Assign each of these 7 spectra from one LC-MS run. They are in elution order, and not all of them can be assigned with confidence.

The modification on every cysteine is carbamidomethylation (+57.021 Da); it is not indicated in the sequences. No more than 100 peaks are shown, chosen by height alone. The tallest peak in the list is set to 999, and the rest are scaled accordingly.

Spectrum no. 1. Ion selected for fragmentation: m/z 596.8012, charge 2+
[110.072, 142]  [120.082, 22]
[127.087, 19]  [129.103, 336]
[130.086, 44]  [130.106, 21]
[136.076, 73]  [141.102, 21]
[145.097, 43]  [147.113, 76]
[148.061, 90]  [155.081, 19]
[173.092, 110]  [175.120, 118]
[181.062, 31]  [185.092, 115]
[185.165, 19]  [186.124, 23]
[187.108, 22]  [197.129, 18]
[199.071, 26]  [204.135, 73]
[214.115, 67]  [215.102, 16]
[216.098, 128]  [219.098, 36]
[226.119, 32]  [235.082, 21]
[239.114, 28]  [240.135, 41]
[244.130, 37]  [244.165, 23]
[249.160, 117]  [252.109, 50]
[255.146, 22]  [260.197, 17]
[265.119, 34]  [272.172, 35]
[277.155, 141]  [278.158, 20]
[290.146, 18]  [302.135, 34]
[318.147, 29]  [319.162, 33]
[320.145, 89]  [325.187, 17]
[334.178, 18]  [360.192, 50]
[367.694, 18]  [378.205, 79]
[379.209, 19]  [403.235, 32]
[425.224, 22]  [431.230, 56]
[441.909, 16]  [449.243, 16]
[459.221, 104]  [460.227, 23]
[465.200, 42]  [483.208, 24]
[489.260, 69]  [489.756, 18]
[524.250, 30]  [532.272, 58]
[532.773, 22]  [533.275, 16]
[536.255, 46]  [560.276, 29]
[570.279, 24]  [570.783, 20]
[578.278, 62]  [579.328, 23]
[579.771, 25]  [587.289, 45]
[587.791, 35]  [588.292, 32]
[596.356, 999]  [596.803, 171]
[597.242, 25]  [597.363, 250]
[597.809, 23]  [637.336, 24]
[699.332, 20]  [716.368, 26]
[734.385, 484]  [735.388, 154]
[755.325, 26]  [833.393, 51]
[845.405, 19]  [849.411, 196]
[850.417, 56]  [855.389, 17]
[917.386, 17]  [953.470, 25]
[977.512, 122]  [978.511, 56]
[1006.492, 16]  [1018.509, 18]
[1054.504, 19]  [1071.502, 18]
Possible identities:
#1 SQKDPTFVDR: 99%
Calculated monoisotopic mass: 1191.5884 Da | Error: -0.5 ppm | Cleavages seen: 6 of 9 | Species: Danio rerio
Matched peaks: 120.082 imm. F, 175.120 y1+, 199.071 b2-NH3+, 216.098 b2+, 290.146 y2+, 367.694 y6++, 459.221 b4+, 460.227 b4+ iso1, 489.260 y8++, 560.276 int PTFVD, 596.803 p++, 637.336 y5+, 716.368 y6-H2O+, 734.385 y6+, 735.388 y6+ iso1, 849.411 y7+, 850.417 y7+ iso1, 977.512 y8+, 978.511 y8+ iso1

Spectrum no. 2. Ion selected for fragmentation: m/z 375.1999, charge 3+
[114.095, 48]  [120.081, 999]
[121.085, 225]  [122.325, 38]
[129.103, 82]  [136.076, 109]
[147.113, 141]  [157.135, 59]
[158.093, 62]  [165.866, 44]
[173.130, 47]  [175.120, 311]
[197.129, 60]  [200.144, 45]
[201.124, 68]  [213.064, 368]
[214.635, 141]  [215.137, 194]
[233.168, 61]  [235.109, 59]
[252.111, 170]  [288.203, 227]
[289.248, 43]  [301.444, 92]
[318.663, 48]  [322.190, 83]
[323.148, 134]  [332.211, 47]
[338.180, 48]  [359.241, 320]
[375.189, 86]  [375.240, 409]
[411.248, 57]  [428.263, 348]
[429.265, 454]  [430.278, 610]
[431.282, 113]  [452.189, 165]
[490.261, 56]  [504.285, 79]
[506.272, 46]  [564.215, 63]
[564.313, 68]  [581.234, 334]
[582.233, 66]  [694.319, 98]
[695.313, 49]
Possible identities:
#1 NHAEELAALR: 99%
Calculated monoisotopic mass: 1122.5782 Da | Error: -0.3 ppm | Cleavages seen: 8 of 9
Matched peaks: 158.093 y1-NH3+, 175.120 y1+, 252.111 b2+, 288.203 y2+, 323.148 b3+, 359.241 y3+, 430.278 y4+, 431.282 y4+ iso1, 452.189 b4+, 581.234 b5+, 582.233 b5+ iso1, 694.319 b6+

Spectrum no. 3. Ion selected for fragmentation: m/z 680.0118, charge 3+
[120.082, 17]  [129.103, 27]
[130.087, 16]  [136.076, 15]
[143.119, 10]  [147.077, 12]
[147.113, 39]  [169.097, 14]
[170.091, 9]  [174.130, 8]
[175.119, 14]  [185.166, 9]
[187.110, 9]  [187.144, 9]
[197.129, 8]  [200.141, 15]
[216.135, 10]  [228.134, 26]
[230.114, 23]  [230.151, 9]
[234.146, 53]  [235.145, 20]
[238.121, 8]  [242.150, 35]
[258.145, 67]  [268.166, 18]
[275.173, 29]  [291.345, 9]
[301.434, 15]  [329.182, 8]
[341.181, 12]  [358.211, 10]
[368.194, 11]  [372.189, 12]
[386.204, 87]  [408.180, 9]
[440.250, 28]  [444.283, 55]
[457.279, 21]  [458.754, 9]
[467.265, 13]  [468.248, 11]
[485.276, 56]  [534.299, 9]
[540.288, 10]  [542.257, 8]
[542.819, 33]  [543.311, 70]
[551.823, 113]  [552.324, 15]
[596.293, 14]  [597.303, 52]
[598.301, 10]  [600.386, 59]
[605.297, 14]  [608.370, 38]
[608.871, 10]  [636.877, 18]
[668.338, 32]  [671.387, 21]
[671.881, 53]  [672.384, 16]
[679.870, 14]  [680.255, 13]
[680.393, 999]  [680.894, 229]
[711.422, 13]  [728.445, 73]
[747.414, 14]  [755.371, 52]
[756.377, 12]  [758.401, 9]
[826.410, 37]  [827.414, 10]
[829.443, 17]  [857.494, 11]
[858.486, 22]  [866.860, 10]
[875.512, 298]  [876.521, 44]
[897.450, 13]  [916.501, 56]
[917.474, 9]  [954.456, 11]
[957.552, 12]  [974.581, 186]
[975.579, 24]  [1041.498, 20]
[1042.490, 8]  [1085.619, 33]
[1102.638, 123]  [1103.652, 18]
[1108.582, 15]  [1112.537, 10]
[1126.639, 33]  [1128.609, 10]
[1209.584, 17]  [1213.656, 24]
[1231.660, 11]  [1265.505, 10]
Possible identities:
#1 LSSAVSGVGAPASGAASAGTYTR: 90%
Calculated monoisotopic mass: 2037.0127 Da | Error: +0.4 ppm | Cleavages seen: 11 of 22 | Species: Danio rerio
Matched peaks: 136.076 imm. Y, 175.119 y1+, 341.181 b4-H2O+, 440.250 b5-H2O+, 596.293 y13-H2O++, 597.303 y5+, 598.301 y5+ iso1, 605.297 y13++, 668.338 y6+, 755.371 y7+, 756.377 y7+ iso1, 758.401 b9+, 826.410 y8+, 827.414 y8+ iso1, 829.443 b10+, 897.450 y9+, 954.456 y10+, 1041.498 y11+, 1112.537 y12+, 1209.584 y13+
Further peaks fit a co-eluting peptide: SGIQVFQRPLSK (2+, m/z 680.39): 147.113 y1+, 234.146 y2+, 258.145 b3+, 386.204 b4+, 444.283 y4+, 485.276 b5+, 600.386 y5+, 728.445 y6+, 875.512 y7+, 916.501 b8+, 974.581 y8+, 1102.638 y9+, 1126.639 b10+

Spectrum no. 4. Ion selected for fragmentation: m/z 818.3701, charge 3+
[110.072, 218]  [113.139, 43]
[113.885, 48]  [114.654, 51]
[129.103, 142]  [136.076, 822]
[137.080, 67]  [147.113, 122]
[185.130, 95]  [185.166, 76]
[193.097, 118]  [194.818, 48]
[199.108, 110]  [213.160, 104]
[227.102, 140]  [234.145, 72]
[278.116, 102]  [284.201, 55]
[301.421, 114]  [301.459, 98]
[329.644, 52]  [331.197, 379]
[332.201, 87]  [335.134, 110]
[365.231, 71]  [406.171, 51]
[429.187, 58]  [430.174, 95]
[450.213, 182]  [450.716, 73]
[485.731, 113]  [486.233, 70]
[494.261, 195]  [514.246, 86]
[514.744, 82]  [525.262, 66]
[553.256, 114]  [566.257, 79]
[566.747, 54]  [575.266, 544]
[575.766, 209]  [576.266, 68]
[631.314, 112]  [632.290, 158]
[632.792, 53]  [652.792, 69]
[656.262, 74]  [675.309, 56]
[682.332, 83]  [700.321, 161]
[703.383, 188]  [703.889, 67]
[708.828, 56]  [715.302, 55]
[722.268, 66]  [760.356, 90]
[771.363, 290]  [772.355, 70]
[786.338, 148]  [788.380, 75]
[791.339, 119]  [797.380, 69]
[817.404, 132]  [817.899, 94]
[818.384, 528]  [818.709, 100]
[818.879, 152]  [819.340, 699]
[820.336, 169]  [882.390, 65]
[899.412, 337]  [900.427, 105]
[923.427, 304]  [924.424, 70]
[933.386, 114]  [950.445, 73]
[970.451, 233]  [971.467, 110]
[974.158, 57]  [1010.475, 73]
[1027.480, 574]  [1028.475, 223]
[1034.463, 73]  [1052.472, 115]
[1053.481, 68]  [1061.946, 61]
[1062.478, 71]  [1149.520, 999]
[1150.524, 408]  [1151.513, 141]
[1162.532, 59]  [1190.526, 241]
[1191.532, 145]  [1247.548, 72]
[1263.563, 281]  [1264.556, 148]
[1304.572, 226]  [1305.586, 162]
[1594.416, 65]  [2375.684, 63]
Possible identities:
#1 IAAHCFAQAGYNPEYEHYPSK: 99%
Calculated monoisotopic mass: 2452.0906 Da | Error: -0.9 ppm | Cleavages seen: 17 of 20 | Species: Danio rerio
Matched peaks: 110.072 imm. H, 129.103 y1-H2O+, 136.076 imm. Y, 137.080 imm. Y iso1, 147.113 y1+, 185.130 b2+, 199.108 int PE-CO, 227.102 int PE, 234.145 y2+, 278.116 int YN, 331.197 y3+, 332.201 y3+ iso1, 335.134 int GYN, 406.171 int AGYN, 430.174 int YEH, 450.213 b8++, 450.716 b8++ iso1, 485.731 b9++, 486.233 b9++ iso1, 494.261 y4+, 514.246 b10++, 514.744 b10++ iso1, 525.262 a5+, 553.256 b5+, 566.257 y9-H2O++, 566.747 y9-NH3++, 575.266 y9++, 575.766 y9++ iso1, 576.266 y9++ iso2, 631.314 y5+, 632.290 y10++, 632.792 y10++ iso1, 652.792 b12++, 656.262 int PEYEH, 700.321 b6+, 760.356 y6+, 771.363 b7+, 882.390 b8-NH3+, 899.412 b8+, 923.427 y7+, 924.424 y7+ iso1, 970.451 b9+, 1027.480 b10+, 1028.475 b10+ iso1, 1034.463 y8-H2O+, 1052.472 y8+, 1053.481 y8+ iso1, 1061.946 b18++, 1149.520 y9+, 1150.524 y9+ iso1, 1190.526 b11+, 1191.532 b11+ iso1, 1263.563 y10+, 1264.556 y10+ iso1, 1304.572 b12+, 1305.586 b12+ iso1

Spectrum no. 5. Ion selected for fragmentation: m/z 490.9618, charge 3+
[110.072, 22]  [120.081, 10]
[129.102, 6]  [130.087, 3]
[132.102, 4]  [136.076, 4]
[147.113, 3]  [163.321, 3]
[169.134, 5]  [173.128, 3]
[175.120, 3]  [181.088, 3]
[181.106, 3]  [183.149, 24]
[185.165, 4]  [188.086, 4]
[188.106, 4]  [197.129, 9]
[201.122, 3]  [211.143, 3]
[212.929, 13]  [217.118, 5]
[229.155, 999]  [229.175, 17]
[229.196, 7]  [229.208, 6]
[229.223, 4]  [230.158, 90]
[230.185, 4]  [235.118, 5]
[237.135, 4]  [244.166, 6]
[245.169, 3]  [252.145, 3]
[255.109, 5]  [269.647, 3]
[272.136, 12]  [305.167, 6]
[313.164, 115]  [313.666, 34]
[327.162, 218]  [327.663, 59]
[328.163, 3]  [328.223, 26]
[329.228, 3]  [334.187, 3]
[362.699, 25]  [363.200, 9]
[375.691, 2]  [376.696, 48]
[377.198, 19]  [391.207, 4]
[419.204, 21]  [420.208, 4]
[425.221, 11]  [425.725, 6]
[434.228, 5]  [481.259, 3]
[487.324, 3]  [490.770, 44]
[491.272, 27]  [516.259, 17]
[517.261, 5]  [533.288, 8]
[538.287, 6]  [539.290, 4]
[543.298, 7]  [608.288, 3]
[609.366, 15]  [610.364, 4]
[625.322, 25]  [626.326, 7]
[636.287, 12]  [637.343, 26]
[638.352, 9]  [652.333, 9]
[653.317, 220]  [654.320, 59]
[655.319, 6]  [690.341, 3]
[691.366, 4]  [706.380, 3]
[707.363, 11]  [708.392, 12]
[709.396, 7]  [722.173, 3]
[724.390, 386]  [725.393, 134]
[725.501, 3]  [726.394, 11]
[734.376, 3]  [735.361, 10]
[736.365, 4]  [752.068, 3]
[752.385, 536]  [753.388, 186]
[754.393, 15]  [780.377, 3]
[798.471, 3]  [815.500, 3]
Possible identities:
#1 KPAM(+15.99)VLNTLQVIK: 60%
#2 other: 40%
Matched peaks: 129.102 y1-H2O+, 130.087 y1-NH3+, 147.113 y1+, 244.166 y4++, 487.324 y4+, 543.298 b5+, 798.471 y7-NH3+, 815.500 y7+

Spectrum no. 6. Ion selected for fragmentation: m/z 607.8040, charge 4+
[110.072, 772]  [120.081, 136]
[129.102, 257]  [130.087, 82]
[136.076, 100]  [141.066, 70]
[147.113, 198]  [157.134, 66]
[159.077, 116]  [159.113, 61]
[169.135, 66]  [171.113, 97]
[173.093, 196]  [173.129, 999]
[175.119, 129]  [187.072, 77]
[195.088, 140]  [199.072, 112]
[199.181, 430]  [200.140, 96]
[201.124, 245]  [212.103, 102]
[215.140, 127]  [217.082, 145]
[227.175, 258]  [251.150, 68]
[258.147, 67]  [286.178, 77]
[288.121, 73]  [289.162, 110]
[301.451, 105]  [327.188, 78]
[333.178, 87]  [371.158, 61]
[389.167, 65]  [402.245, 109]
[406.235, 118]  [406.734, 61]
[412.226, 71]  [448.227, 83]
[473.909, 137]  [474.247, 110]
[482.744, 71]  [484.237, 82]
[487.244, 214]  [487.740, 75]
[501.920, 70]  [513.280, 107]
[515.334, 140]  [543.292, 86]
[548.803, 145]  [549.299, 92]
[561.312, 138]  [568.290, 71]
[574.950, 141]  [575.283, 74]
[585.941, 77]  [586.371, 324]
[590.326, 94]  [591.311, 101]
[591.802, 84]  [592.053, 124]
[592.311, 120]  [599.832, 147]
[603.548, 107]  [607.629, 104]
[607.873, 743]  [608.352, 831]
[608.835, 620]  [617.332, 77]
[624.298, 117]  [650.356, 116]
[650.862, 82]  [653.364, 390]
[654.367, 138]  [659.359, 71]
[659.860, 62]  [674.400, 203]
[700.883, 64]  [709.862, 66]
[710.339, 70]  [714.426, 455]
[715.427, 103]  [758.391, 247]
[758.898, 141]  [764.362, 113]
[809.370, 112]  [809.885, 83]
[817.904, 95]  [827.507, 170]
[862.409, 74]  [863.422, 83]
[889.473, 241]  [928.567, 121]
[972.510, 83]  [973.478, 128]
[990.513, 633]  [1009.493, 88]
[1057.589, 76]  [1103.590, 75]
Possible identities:
#1 HGPVGLIHVDAHADTSDM(+15.99)ILGEK: 99%
Calculated monoisotopic mass: 2427.1853 Da | Error: +0.7 ppm | Cleavages seen: 12 of 22 | Species: Danio rerio
Matched peaks: 110.072 imm. H, 129.102 y1-H2O+, 130.087 y1-NH3+, 147.113 y1+, 195.088 b2+, 258.147 y2-H2O+, 333.178 y3+, 406.235 b8++, 406.734 b8++ iso1, 448.227 b5+, 473.909 b14+++, 474.247 b14+++ iso1, 513.280 b10++, 548.803 b11++, 561.312 b6+, 574.950 b17+++, 575.283 b17+++ iso1, 591.802 p-CH4SO++++, 592.053 p-CH4SO++++ iso1, 603.548 p-NH3++++, 617.332 b12++, 674.400 b7+, 809.370 y15++, 1009.493 y9+
Further peaks fit a co-eluting peptide: ASETLQAIINR (2+, m/z 608.34): 159.077 b2+, 175.119 y1+, 288.121 b3+, 289.162 y2+, 389.167 b4+, 402.245 y3+, 515.334 y4+, 586.371 y5+, 714.426 y6+, 827.507 y7+

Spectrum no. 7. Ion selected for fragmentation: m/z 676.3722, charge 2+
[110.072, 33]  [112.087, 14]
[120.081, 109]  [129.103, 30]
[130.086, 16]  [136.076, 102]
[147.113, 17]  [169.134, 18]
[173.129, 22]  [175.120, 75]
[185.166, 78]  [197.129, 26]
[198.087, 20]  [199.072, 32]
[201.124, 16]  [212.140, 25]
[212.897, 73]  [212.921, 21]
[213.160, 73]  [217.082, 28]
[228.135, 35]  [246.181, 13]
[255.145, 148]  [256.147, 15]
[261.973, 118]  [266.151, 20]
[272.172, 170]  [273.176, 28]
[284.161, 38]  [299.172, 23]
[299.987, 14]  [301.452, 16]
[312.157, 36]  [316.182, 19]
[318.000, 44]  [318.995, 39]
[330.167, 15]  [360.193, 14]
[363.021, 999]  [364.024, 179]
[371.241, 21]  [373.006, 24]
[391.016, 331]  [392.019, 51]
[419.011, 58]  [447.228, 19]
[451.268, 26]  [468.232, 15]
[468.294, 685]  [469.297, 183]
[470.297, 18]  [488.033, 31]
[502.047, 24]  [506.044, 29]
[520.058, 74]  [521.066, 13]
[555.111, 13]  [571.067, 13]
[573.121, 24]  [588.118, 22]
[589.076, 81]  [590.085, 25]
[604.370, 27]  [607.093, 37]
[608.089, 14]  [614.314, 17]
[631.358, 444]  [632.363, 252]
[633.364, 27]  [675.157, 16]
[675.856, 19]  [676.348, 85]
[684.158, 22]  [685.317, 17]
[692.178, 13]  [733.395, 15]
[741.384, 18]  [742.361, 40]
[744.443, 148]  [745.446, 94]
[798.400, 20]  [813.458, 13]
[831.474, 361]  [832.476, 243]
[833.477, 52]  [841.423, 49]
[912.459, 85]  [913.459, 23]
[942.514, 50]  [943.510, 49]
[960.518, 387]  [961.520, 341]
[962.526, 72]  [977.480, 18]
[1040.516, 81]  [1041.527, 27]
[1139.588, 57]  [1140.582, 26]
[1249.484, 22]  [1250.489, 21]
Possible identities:
#1 LVVQAVQFYER: 90%
Calculated monoisotopic mass: 1350.7296 Da | Error: +0.2 ppm | Cleavages seen: 6 of 10 | Species: Danio rerio
Matched peaks: 112.087 imm. R-NH3, 120.081 imm. F, 136.076 imm. Y, 175.120 y1+, 185.166 a2+, 213.160 b2+, 742.361 y5+, 841.423 y6+, 912.459 y7+, 913.459 y7+ iso1, 1040.516 y8+, 1041.527 y8+ iso1, 1139.588 y9+, 1140.582 y9+ iso1

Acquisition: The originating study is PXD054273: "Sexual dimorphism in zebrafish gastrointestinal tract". The material is from Danio rerio. Recorded for this sample: material: gastrointestinal tract. Protease used: trypsin. Instrument: Q Exactive HF; fragmentation: HCD.